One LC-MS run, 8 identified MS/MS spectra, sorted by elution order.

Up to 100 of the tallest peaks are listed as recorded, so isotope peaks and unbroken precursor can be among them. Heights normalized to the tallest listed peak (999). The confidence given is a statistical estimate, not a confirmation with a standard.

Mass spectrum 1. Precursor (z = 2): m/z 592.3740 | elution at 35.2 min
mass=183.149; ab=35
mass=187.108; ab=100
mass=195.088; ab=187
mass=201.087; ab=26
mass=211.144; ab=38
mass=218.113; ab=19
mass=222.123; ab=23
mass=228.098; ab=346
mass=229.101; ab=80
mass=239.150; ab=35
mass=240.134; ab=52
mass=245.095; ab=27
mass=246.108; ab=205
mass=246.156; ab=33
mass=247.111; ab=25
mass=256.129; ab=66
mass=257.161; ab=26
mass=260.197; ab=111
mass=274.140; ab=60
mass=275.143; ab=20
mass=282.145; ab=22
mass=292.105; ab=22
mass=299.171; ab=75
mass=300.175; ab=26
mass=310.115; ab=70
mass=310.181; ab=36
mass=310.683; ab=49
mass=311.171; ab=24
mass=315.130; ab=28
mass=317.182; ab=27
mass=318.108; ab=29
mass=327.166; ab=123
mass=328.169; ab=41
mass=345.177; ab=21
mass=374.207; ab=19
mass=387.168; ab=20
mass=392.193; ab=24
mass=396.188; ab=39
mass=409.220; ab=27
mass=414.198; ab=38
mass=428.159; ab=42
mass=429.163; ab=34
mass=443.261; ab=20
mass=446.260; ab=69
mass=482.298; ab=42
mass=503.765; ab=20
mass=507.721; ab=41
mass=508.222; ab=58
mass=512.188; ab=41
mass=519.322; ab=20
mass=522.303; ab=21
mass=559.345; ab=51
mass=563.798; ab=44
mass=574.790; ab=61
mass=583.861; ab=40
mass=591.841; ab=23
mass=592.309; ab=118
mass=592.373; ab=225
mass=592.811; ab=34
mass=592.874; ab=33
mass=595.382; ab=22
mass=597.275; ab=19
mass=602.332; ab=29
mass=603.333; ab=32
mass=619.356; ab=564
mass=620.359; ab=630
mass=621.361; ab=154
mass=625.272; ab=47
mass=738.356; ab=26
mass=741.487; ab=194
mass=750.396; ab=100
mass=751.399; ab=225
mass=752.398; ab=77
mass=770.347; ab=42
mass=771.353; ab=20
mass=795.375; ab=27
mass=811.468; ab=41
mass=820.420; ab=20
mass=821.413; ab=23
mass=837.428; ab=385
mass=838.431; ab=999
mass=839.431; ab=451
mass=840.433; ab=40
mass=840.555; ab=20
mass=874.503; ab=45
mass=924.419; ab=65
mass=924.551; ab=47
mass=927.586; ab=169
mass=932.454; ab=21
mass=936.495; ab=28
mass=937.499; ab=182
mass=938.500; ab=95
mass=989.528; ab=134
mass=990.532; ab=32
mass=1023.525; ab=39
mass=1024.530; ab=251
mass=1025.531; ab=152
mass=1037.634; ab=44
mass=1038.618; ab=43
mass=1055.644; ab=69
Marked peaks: 260.197 y(2) +IK, 741.487 y(7), 840.555 y(8) +V, 927.586 y(9) +S, 1055.644 y(10) +Q, 257.161 b(2) +KQ, 443.261 b(4) +SV, 811.468 b(8), 924.551 b(9) +L, 1037.634 b(10) +I, 519.322 b(10)²⁺, 1038.618 y(10)-NH3, 239.150 b(2)-H2O, 240.134 b(2)-NH3, 327.166 b(3)-NH3, 522.303 b(5)-H2O, 583.861 p-NH3²⁺, 592.373 p²⁺, 328.169 b(3)-NH3+i, 592.874 p²⁺+i
Hits:
#1 KQSVPLSALIK, probable
From protein: Uncharacterized protein (CTHT_0026870, G0S6U1)
Further peaks fit a co-eluting peptide: SASVSMPLYAR, 2+, precursor 591.30. Ions: 246.108 b(3), 246.156 y(2), 345.177 b(4), 409.220 y(3), 619.356 y(5), 750.396 y(6), 837.428 y(7), 936.495 y(8), 1023.525 y(9)

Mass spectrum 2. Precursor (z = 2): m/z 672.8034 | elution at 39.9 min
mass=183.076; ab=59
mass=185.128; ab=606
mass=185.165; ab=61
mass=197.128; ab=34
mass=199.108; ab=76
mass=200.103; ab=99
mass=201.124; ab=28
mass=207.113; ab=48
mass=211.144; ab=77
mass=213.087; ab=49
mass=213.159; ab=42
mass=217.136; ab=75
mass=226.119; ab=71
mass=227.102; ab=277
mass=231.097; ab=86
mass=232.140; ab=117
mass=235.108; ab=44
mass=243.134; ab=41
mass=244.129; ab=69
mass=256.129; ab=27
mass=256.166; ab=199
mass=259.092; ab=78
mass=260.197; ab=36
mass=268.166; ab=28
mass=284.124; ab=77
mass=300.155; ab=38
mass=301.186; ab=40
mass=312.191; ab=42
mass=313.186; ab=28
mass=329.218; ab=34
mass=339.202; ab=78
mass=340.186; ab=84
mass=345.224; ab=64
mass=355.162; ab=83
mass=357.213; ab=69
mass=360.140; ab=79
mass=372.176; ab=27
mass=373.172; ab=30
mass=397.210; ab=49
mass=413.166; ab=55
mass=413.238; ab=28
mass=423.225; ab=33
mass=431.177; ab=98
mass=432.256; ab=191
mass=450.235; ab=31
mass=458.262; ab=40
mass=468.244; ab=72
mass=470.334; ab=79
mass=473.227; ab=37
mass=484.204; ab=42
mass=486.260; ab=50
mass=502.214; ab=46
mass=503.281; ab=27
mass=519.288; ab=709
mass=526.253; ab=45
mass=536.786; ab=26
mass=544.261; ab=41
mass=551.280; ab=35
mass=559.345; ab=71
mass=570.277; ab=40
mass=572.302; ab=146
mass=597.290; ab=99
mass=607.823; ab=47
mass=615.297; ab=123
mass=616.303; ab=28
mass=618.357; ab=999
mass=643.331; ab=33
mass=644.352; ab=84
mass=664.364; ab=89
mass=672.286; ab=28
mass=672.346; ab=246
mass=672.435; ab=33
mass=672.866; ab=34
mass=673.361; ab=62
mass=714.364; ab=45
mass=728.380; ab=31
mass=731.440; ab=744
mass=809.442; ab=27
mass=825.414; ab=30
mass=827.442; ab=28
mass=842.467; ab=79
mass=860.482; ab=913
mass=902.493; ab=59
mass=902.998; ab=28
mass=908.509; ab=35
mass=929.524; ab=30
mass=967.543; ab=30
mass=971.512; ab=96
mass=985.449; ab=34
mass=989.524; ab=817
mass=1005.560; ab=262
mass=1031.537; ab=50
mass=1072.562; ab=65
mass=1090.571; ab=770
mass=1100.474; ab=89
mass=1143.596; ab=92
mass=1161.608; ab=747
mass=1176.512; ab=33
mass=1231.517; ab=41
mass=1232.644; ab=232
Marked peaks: 825.414 y(7), 985.449 y(8) +C(cam), 1100.474 y(9) +D, 1231.517 y(10) +M, 355.162 y(6)-NH3²⁺, 217.136 a(2)
Hits:
#1 IMDC(cam)VETAMFK, probable
From protein: NADH:ubiquinone reductase (non-electrogenic) (CTHT_0027180, G0S6X2)
Further peaks fit a co-eluting peptide: LAATEEIVSSLGR, 2+, precursor 673.37. Ions: 185.128 b(2), 232.140 y(2), 256.166 b(3), 345.224 y(3), 357.213 b(4), 432.256 y(4), 519.288 y(5), 615.297 b(6), 618.357 y(6), 728.380 b(7), 731.440 y(7), 860.482 y(8), 989.524 y(9), 1090.571 y(10), 1161.608 y(11), 1232.644 y(12)

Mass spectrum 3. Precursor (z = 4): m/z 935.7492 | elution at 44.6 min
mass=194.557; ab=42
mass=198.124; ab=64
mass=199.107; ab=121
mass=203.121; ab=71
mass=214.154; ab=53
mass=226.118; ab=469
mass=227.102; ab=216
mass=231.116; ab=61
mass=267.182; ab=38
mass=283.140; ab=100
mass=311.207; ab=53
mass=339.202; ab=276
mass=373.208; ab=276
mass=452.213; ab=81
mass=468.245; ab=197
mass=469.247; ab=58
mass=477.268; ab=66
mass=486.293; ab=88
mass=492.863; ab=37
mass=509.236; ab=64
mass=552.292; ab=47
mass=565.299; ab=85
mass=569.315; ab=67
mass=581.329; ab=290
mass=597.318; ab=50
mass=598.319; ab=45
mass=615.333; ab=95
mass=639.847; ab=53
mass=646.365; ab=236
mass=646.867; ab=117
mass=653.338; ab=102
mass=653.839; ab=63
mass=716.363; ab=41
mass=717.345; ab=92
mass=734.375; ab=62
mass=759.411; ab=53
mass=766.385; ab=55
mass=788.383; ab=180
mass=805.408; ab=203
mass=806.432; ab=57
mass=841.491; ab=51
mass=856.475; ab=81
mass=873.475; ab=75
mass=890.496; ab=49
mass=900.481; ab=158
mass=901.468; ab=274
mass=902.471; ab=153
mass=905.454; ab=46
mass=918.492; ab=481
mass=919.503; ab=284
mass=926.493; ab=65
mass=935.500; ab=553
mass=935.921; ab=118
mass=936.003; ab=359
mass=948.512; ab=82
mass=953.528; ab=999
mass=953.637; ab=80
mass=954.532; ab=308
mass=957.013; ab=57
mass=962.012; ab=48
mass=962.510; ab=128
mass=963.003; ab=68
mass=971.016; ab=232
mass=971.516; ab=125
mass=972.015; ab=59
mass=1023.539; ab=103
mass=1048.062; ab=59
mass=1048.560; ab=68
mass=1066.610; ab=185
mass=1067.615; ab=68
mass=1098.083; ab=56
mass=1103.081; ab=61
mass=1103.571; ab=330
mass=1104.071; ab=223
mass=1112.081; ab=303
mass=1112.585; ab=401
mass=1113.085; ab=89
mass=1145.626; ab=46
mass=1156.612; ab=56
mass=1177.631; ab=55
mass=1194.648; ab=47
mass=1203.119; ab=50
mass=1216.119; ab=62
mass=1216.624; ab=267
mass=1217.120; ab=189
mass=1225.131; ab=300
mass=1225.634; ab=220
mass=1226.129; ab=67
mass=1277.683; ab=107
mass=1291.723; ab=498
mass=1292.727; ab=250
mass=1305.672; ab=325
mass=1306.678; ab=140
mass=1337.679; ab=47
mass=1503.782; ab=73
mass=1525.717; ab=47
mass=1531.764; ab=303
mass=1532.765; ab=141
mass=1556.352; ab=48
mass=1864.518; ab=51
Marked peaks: 373.208 y(3) +PEK, 486.293 y(4) +I, 615.333 y(5) +E, 856.475 y(8) +AGI, 953.528 y(9) +P, 477.268 y(9)²⁺, 1066.610 y(10) +L, 1291.723 y(12) +PQ, 646.365 y(12)²⁺, 759.411 y(14)²⁺ +PE, 900.481 y(17)²⁺ +PGQ, 957.013 y(18)²⁺ +I, 597.318 b(5), 734.375 b(6) +H, 805.408 b(7) +A, 918.492 b(8) +I, 971.016 b(16)²⁺, 1048.062 b(18)²⁺ +PG, 1112.081 b(19)²⁺ +Q, 1225.131 b(21)²⁺ +PE, 1337.679 b(23)²⁺ +PQ, 948.512 y(18)-NH3²⁺, 716.363 b(6)-H2O, 717.345 b(6)-NH3, 788.383 b(7)-NH3, 901.468 b(8)-NH3, 962.012 b(16)-H2O²⁺, 962.510 b(16)-NH3²⁺, 1103.081 b(19)-H2O²⁺, 1103.571 b(19)-NH3²⁺, 1216.119 b(21)-H2O²⁺, 1216.624 b(21)-NH3²⁺, 214.154 a(2), 569.315 a(5), 890.496 a(8), 198.124 int. QP-CO, 199.107 int. PE-CO, 226.118 int. QP, 227.102 int. PE, 283.140 int. PGQ, 339.202 int. PQL, 452.213 int. QPEP, 468.245 int. EPQL, 509.236 int. PGQPE, 565.299 int. PEPQL, 581.329 int. PAGIEI, 469.247 int. EPQL+i, 646.867 y(12)²⁺+i, 902.471 b(8)-NH3+i, 919.503 b(8)+i, 954.532 y(9)+i, 963.003 b(16)-NH3²⁺+i, 971.516 b(16)²⁺+i, 972.015 b(16)²⁺+2i, 1048.560 b(18)²⁺+i, 1067.615 y(10)+i, 1104.071 b(19)-NH3²⁺+i, 1112.585 b(19)²⁺+i, 1113.085 b(19)²⁺+2i, 1217.120 b(21)-NH3²⁺+i, 1225.634 b(21)²⁺+i, 1226.129 b(21)²⁺+2i, 1292.727 y(12)+i
Hits:
#1 QIFAHHAIPPWERPFIPGQPEPQLPAGIEIPEK, probable
From protein: NADH-ubiquinone oxidoreductase (CTHT_0010950, G0S0R3)

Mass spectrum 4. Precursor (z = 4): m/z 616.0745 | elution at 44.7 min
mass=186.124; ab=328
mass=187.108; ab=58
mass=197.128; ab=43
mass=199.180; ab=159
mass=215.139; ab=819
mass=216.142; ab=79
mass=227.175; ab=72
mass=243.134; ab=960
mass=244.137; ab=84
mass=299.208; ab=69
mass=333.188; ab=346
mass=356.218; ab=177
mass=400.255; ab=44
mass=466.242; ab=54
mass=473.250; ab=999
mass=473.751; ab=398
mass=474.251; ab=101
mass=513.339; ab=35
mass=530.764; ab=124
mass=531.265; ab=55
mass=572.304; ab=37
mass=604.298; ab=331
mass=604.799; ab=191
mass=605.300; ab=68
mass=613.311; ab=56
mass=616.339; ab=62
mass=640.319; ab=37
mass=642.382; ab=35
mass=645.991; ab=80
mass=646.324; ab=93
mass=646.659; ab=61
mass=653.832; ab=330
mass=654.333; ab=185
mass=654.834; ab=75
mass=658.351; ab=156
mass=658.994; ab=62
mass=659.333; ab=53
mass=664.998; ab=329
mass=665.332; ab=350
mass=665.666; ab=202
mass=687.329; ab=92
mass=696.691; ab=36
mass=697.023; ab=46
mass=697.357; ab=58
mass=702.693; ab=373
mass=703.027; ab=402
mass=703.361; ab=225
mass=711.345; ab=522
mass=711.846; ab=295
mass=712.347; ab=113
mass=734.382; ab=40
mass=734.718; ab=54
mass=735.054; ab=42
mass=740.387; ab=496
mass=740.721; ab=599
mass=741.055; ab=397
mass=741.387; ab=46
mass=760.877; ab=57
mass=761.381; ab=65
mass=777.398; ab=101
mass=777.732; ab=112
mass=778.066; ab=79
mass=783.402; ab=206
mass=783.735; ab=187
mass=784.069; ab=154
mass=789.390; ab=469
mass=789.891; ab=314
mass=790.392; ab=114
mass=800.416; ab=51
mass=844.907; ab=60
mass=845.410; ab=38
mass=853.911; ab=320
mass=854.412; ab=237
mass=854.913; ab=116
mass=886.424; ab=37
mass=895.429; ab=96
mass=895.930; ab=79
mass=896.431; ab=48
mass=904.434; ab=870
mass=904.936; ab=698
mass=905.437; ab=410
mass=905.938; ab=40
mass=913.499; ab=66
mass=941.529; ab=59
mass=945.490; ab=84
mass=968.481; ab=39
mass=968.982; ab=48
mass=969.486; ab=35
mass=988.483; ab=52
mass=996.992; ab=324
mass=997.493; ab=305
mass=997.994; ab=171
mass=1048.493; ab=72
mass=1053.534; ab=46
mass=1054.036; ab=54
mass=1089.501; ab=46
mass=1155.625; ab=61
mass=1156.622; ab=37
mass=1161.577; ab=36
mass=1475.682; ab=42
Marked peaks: 333.188 y(3) +ASR, 658.351 y(6) +PLD, 945.490 y(8) +MR, 473.250 y(8)²⁺, 530.764 y(9)²⁺ +D, 604.298 y(10)²⁺ +F, 653.832 y(11)²⁺ +V, 711.345 y(12)²⁺ +D, 760.877 y(13)²⁺ +V, 789.390 y(14)²⁺ +G, 853.911 y(15)²⁺ +E, 904.434 y(16)²⁺ +T, 968.481 y(17)²⁺ +K, 645.991 y(17)³⁺, 996.992 y(18)²⁺ +G, 664.998 y(18)³⁺, 1053.534 y(19)²⁺ +L, 702.693 y(19)³⁺, 740.387 y(20)³⁺ +I, 783.402 y(21)³⁺ +E, 243.134 b(2) +LE, 356.218 b(3) +I, 941.529 b(9), 1155.625 b(11) +VD, 844.907 y(15)-H2O²⁺, 895.429 y(16)-H2O²⁺, 988.483 y(18)-NH3²⁺, 215.139 a(2), 186.124 int. GK, 199.180 int. IL-CO, 227.175 int. IL, 299.208 int. LGK, 400.255 int. LGKT, 216.142 a(2)+i, 244.137 b(2)+i, 473.751 y(8)²⁺+i, 474.251 y(8)²⁺+2i, 531.265 y(9)²⁺+i, 604.799 y(10)²⁺+i, 605.300 y(10)²⁺+2i, 646.324 y(17)³⁺+i, 646.659 y(17)³⁺+2i, 654.333 y(11)²⁺+i, 654.834 y(11)²⁺+2i, 665.332 y(18)³⁺+i, 665.666 y(18)³⁺+2i, 703.027 y(19)³⁺+i, 703.361 y(19)³⁺+2i, 711.846 y(12)²⁺+i, 712.347 y(12)²⁺+2i, 740.721 y(20)³⁺+i, 741.055 y(20)³⁺+2i, 741.387 y(20)³⁺+3i, 761.381 y(13)²⁺+i, 783.735 y(21)³⁺+i, 784.069 y(21)³⁺+2i, 789.891 y(14)²⁺+i, 790.392 y(14)²⁺+2i, 845.410 y(15)-H2O²⁺+i, 854.412 y(15)²⁺+i, 854.913 y(15)²⁺+2i, 895.930 y(16)-H2O²⁺+i, 896.431 y(16)-H2O²⁺+2i, 904.936 y(16)²⁺+i, 905.437 y(16)²⁺+2i, 905.938 y(16)²⁺+3i, 968.982 y(17)²⁺+i, 969.486 y(17)²⁺+2i, 997.493 y(18)²⁺+i, 997.994 y(18)²⁺+2i, 1054.036 y(19)²⁺+i, 1156.622 b(11)+i
Hits:
#1 LEILGKTEGVDVFDMRPLDASR, confident
From protein: Cytochrome c oxidase subunit 4, mitochondrial (CTHT_0072400, G0SFW7)

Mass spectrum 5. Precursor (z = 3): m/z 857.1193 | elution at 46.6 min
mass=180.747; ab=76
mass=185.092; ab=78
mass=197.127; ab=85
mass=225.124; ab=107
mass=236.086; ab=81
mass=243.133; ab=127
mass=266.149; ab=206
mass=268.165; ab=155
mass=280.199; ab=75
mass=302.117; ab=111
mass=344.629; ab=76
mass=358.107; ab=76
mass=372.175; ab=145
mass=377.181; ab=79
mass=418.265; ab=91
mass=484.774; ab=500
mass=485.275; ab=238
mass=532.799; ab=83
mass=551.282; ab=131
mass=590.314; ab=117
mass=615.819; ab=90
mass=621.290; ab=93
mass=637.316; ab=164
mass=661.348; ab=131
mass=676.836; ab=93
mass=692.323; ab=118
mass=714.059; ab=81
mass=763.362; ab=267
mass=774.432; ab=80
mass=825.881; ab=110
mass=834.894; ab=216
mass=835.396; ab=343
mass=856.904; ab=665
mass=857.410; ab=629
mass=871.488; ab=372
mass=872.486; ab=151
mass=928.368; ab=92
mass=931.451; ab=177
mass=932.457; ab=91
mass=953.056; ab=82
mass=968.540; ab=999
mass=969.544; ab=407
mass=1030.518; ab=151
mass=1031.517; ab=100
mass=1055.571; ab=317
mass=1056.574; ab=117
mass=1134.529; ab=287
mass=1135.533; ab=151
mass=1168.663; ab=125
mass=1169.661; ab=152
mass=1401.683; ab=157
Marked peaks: 418.265 y(4), 590.314 y(6) +GD, 661.348 y(7) +A, 774.432 y(8) +I, 871.488 y(9) +P, 968.540 y(10) +P, 484.774 y(10)²⁺, 1055.571 y(11) +S, 1168.663 y(12) +L, 243.133 b(2) +EL, 372.175 b(3) +E, 637.316 b(6) +PPA, 1134.529 b(11), 1401.683 b(14) +PAV, 225.124 b(2)-H2O, 185.092 int. SP, 266.149 int. PPA, 268.165 int. PAV, 551.282 int. PPIAGD, 621.290 int. PPAPEE, 485.275 y(10)²⁺+i, 872.486 y(9)+i, 969.544 y(10)+i, 1056.574 y(11)+i, 1135.533 b(11)+i, 1169.661 y(12)+i
Hits:
#1 ELEPPAPEEAAPAVLSPPIAGDLASK, probable
From protein: EDC4-like protein pdc1 beta-propeller domain-containing protein (CTHT_0007720, G0RYS4)

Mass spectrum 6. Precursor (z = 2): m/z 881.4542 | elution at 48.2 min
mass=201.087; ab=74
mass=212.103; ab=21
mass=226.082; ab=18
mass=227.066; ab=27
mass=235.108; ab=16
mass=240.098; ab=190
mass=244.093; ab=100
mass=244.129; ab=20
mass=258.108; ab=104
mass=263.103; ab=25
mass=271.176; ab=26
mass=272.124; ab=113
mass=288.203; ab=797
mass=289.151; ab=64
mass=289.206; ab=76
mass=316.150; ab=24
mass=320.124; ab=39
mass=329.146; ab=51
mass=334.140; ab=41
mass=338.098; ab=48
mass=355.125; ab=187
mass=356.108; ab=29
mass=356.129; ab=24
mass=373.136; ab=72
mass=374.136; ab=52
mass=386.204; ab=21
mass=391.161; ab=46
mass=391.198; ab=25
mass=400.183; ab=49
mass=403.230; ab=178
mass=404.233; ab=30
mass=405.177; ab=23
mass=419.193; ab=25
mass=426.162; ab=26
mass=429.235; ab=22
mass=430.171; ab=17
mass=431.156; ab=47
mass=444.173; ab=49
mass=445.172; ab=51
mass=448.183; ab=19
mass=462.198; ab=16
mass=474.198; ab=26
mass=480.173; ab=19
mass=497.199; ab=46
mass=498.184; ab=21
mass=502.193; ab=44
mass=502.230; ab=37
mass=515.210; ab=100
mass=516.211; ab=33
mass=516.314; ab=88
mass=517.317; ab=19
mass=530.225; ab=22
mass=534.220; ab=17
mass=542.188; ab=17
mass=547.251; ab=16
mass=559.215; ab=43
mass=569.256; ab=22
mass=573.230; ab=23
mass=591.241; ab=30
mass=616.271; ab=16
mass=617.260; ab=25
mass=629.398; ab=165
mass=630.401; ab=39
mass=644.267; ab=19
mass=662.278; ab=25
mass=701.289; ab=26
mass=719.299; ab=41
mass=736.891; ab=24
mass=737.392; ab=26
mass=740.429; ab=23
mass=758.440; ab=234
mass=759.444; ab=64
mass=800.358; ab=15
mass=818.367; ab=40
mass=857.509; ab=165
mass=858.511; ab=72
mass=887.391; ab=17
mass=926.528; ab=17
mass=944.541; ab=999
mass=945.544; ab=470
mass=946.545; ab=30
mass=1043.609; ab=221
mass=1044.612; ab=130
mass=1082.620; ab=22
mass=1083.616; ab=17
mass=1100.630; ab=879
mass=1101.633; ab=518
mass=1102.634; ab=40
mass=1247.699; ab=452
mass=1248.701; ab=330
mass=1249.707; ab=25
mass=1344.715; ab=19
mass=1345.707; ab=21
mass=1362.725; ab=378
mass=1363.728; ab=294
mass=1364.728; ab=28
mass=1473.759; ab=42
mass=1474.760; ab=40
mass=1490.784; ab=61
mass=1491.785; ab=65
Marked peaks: 288.203 y(2) +LR, 403.230 y(3) +D, 516.314 y(4) +I, 629.398 y(5) +L, 758.440 y(6) +E, 857.509 y(7) +V, 944.541 y(8) +S, 1043.609 y(9) +V, 1100.630 y(10) +G, 1247.699 y(11) +F, 1362.725 y(12) +D, 1490.784 y(13) +Q, 272.124 b(3) +AAE, 400.183 b(4) +Q, 515.210 b(5) +D, 662.278 b(6) +F, 719.299 b(7) +G, 818.367 b(8) +V, 271.176 y(2)-NH3, 386.204 y(3)-NH3, 740.429 y(6)-H2O, 926.528 y(8)-H2O, 1082.620 y(10)-H2O, 1344.715 y(12)-H2O, 1345.707 y(12)-NH3, 1473.759 y(13)-NH3, 736.891 y(13)-H2O²⁺, 497.199 b(5)-H2O, 498.184 b(5)-NH3, 644.267 b(6)-H2O, 701.289 b(7)-H2O, 800.358 b(8)-H2O, 887.391 b(9)-H2O, 244.129 a(3), 201.087 int. AE, 235.108 int. DF-CO, 240.098 int. EQ-H2O, 244.093 int. QD, 258.108 int. EQ, 263.103 int. DF, 316.150 int. SVE, 320.124 int. DFG, 329.146 int. AEQ, 355.125 int. EQD-H2O, 373.136 int. EQD, 391.161 int. QDF, 391.198 int. FGVS, 419.193 int. DFGV, 429.235 int. SVEL, 444.173 int. AEQD, 448.183 int. QDFG, 289.206 y(2)+i, 356.129 int. EQD-H2O+i, 404.233 y(3)+i, 516.211 b(5)+i, 517.317 y(4)+i, 630.401 y(5)+i, 737.392 y(13)-H2O²⁺+i, 759.444 y(6)+i, 858.511 y(7)+i, 945.544 y(8)+i, 946.545 y(8)+2i, 1044.612 y(9)+i, 1083.616 y(10)-H2O+i, 1101.633 y(10)+i, 1102.634 y(10)+2i, 1248.701 y(11)+i, 1249.707 y(11)+2i, 1363.728 y(12)+i, 1364.728 y(12)+2i, 1474.760 y(13)-NH3+i, 1491.785 y(13)+i
Hits:
#1 AAEQDFGVSVELIDLR, confident
From protein: 2-oxoisovalerate dehydrogenase subunit beta, mitochondrial (CTHT_0041430, P9WF02)

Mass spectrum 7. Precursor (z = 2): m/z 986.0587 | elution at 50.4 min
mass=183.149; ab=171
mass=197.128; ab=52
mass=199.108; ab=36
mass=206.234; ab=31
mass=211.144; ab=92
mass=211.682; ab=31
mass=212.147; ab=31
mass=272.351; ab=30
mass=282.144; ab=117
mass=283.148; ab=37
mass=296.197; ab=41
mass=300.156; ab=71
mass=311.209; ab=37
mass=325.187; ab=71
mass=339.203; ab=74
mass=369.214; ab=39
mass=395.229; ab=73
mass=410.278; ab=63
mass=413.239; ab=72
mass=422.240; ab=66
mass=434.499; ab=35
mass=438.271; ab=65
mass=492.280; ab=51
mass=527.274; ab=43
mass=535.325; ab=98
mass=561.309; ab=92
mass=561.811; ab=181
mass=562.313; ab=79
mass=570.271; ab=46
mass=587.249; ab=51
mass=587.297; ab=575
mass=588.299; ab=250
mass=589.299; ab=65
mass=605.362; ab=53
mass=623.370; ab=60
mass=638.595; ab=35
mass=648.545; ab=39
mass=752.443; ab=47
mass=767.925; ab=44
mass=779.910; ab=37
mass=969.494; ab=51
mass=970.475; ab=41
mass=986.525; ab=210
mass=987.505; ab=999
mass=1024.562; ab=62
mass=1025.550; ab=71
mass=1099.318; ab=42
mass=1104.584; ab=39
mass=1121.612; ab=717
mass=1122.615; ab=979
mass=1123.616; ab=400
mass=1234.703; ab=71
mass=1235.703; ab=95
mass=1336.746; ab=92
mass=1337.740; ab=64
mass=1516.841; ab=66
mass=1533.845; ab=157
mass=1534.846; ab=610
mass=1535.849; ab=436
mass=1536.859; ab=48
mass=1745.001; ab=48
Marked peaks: 587.297 y(5), 1024.562 y(9), 1121.612 y(10) +P, 561.309 y(10)²⁺, 1234.703 y(11) +L, 1533.845 y(14) +PTT, 325.187 b(4), 438.271 b(5) +L, 535.325 b(6) +P, 570.271 y(5)-NH3, 1104.584 y(10)-NH3, 410.278 a(5), 282.144 int. PPS, 300.156 int. PTT, 395.229 int. IPPS, 413.239 int. LPTT, 422.240 int. LPPN, 283.148 int. PPS+i, 588.299 y(5)+i, 589.299 y(5)+2i, 1122.615 y(10)+i, 1123.616 y(10)+2i, 1235.703 y(11)+i
Hits:
#1 AGVPLPTTLPPNLIPPSMR, probable
From protein: Putative calcium ion binding protein (CTHT_0015240, G0S1Y0)

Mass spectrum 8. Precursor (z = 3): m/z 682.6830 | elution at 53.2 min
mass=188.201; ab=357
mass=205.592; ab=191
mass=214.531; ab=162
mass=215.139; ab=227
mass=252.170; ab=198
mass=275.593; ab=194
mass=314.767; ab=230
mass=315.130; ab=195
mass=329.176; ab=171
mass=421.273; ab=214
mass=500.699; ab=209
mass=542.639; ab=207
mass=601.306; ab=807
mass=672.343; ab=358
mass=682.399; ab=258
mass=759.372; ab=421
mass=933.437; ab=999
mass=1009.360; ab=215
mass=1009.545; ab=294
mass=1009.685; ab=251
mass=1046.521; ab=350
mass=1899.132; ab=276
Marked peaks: 601.306 y(6), 672.343 y(7) +A, 759.372 y(8) +S, 933.437 y(10) +SS, 1046.521 y(11) +L, 215.139 a(2)
Hits:
#1 EIESLIDSILSSSAGANSPR, probable
From protein: Putative dynein intermediate chain protein (CTHT_0056990, G0SCF1)

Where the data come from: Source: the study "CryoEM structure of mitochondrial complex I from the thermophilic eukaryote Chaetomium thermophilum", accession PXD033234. Sample from Thermochaetoides thermophila. Mitochondrial complex I was purified from the thermophilic fungus Chaetomium thermophilum for a cryo-EM structure study. A single proteomic run checks the protein composition of the purified complex. Protease for the digest: trypsin. Note that the data were acquired on Orbitrap Fusion Lumos with HCD fragmentation.